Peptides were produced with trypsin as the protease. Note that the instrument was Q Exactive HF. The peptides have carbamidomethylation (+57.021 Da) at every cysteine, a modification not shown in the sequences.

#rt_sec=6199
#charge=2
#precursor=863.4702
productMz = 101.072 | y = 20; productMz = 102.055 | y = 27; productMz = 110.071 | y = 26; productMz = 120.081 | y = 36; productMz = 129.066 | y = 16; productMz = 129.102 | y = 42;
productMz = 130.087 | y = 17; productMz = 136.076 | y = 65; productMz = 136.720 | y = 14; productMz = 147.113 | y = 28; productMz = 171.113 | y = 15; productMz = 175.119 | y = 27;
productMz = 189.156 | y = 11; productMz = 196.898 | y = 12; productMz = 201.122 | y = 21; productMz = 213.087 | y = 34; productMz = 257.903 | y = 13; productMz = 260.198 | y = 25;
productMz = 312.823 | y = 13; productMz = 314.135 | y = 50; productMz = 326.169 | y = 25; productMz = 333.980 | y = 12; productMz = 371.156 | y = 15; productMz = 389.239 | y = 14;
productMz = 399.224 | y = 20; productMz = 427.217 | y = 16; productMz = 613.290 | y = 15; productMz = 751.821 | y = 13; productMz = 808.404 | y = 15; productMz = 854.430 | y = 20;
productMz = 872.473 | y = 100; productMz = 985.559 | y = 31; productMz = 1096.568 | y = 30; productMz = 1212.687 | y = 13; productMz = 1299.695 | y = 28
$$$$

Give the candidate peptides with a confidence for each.
TPDLSVQLPSADLELK
How sure: confident, 99%
Could also be: n/a

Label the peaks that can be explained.
immonium Q at 101.072; immonium E at 102.055; y1-H2O at 129.102; y1-NH3 at 130.087; y1 at 147.113; a2 at 171.113; int LS at 201.122; int PD at 213.087; y2 at 260.198; b3 at 314.135; int PDL at 326.169; int PSAD at 371.156; y3 at 389.239; a4 at 399.224; b4 at 427.217; y8 at 872.473; y9 at 985.559; y11 at 1212.687

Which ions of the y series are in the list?
y1, y2, y3, y8, y9 and y11.